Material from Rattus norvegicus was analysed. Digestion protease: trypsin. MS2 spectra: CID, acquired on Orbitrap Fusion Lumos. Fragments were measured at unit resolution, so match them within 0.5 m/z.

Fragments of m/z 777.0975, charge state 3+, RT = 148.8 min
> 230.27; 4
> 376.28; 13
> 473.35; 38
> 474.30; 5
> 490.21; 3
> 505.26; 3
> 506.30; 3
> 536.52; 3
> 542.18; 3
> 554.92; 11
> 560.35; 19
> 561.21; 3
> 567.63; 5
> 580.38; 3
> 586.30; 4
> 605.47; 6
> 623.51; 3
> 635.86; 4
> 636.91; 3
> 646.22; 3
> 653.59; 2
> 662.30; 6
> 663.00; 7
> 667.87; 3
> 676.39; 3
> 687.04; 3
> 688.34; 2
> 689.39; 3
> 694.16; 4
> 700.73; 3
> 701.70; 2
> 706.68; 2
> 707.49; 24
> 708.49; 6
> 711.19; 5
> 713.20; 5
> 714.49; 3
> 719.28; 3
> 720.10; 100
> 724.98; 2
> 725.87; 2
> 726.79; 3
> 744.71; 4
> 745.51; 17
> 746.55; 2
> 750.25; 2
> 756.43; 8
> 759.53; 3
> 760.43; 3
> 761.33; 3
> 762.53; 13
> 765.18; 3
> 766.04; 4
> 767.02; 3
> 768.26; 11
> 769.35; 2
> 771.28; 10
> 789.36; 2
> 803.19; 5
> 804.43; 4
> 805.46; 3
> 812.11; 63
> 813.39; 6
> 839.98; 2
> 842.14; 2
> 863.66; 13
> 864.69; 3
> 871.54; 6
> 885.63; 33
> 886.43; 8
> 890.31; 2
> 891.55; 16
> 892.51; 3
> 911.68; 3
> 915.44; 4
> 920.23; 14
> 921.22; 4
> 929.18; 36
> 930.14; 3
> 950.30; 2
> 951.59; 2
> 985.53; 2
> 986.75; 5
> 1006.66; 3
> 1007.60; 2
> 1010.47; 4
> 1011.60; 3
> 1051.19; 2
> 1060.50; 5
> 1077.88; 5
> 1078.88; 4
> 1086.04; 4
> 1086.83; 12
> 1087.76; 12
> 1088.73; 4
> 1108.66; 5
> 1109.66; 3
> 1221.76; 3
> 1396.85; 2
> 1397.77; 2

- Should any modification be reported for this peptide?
  Yes, the peptide has a TMT 6/10/11-plex tag on the N-terminus, a TMT 6/10/11-plex tag on K2 and a TMT 6/10/11-plex tag on K14.

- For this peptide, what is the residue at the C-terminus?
  Residue: lysine (K).

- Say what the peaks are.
  376.28,y1
473.35,y2
560.35,y3
707.49,y4
891.55,y6
1006.66,y7
1221.76,y9
1108.66,b5
554.92,b5^2
720.10,b8^2
812.11,b10^2
885.63,b11^2
929.18,b12^2
689.39,y4-18
760.43,y5-18
920.23,b12-18^2
771.28,p-18^3
474.30,y2 iso1
561.21,y3 iso1
708.49,y4 iso1
892.51,y6 iso1
1109.66,b5 iso1

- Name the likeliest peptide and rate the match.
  {"[TMT6plex]-MK[TMT6plex]NFETNDLAFSPK[TMT6plex]": "confident"}

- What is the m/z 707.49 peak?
  Peak m/z 707.49 -> y4: the last 4 residues (FSPK), charge 1+.

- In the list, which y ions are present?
  y1, y2, y3, y4, y6, y7 and y9.